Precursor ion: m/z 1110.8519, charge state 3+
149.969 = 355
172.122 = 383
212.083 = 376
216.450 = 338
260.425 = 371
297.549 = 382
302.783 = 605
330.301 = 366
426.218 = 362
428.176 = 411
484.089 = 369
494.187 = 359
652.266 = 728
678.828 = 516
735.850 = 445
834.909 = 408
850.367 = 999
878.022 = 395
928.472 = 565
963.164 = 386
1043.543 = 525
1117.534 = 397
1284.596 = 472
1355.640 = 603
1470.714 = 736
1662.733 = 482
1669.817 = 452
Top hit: AEGHQEPTPGLGGGSTDAPTPSGDAPAATTTDAKAP - 0.60; or anything else - 0.40
Neutral mass: 3329.534 Da
Identified fragments: y11 = 1043.543 | y16 = 1470.714 | y16++ = 735.850 | y18++ +PT = 834.909 | b6 = 652.266 | b8 +PT = 850.367 | b11 +PGL = 1117.534 | b18 = 1662.733 | y10-H2O = 928.472 | y15-H2O = 1355.640 | y15-NH3++ = 678.828 | int PSGDA = 428.176

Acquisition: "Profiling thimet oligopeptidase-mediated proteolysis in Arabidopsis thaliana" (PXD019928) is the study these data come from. Sample from Arabidopsis thaliana. Recorded for this sample: strain: Col-0; material: leaf (rosette); time: 6 weeks; extract: TCA/acetone extract, SCX peptide enrichment. The proteins were cleaved with trypsin. Recorded on Q Exactive HF-X.